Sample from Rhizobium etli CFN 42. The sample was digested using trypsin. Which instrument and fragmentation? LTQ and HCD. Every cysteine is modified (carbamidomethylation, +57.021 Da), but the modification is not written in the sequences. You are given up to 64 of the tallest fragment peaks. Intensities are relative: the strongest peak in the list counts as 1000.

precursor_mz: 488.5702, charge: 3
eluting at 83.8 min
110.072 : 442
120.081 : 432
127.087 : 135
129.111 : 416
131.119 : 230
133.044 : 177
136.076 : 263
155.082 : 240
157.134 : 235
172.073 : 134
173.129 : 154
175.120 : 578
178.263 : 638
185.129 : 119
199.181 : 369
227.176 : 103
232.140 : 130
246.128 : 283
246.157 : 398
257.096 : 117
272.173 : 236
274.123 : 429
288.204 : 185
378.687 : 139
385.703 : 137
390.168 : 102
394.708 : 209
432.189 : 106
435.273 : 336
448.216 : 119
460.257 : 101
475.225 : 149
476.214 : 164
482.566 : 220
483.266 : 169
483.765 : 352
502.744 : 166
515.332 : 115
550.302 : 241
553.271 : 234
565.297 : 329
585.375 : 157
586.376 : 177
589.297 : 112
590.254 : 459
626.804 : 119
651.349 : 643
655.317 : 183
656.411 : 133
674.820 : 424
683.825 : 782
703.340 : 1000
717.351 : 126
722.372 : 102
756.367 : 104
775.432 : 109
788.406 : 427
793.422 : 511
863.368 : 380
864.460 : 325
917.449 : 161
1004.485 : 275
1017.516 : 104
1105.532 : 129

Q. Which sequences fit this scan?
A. PGGFTSEHTDFLR 0.99

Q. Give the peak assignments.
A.
Imm-H	110.072
Imm-F	120.081
a2	127.087
b2	155.082
y1	175.120
y2	288.204
y6-H2O++	385.703
y6++	394.708
y3	435.273
prec-H2O+++	482.566
y8++	502.744
y4	550.302
y9++	553.271
y10++	626.804
y5	651.349
y11++	655.317
y12-H2O++	674.820
y12++	683.825
y6	788.406
y7	917.449
y8	1004.485
y9	1105.532

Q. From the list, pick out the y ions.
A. y1, y2, y3, y4, y5, y6, y7, y8, y9, y10, y11 and y12.

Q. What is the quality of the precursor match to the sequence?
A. Expected m/z 488.5686; deviation +3.2 ppm.